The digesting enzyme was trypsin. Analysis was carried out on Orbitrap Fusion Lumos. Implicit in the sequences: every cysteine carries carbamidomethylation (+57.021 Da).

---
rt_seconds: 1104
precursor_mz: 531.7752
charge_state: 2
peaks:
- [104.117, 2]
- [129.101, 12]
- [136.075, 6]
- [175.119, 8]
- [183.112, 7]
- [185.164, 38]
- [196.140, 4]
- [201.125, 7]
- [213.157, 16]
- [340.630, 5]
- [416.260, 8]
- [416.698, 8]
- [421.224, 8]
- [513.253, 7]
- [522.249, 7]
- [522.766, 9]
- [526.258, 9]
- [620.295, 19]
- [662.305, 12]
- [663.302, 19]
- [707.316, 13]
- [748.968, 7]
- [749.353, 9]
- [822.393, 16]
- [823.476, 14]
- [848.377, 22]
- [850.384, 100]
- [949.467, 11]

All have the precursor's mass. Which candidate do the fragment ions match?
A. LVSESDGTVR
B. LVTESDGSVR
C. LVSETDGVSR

B, that is, LVTESDGSVR. A count of matched b and y ions gives 4 for A, 6 for B and 4 for C.

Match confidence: high
Matched peaks: 175.12: y1 | 620.30: y6 | 749.35: y7 | 850.38: y8 | 949.47: y9 | 213.16: b2 | 416.70: y8-H2O 2+ | 185.16: a2 | 522.77: precursor-H2O 2+ | 183.11: internal VT-H2O | 201.13: internal VT